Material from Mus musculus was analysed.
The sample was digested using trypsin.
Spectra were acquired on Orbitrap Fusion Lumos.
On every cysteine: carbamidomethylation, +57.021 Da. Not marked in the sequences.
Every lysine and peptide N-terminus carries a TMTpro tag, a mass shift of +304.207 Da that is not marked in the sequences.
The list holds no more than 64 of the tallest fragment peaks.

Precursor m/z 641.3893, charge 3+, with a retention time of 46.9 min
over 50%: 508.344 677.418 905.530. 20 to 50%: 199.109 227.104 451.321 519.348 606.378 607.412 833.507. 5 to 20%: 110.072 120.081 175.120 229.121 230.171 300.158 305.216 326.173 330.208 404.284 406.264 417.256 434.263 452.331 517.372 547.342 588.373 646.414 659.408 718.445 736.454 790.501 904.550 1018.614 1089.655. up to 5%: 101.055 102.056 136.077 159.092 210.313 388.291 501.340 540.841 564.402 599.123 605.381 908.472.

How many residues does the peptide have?
13 amino acid residues.

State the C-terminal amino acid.
Lysine, symbol K.

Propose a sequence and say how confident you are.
{"TISALDLAPEVGK": "almost certain"}

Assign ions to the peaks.
102.056 immonium E; 199.109 internal PE-CO; 227.104 internal PE; 229.121 internal LD; 300.158 internal ALD; 305.216 tag ion; 326.173 internal PEV; 406.264 b1; 417.256 y5++; 451.321 y1; 501.340 b2-H2O; 508.344 y2; 519.348 b2; 588.373 b3-H2O; 606.378 b3; 607.412 y3; 659.408 b4-H2O; 677.418 b4; 718.445 y4-H2O; 736.454 y4; 790.501 b5; 833.507 y5; 904.550 y6; 905.530 b6; 1018.614 b7; 1089.655 b8

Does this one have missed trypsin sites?
Missed sites: 0.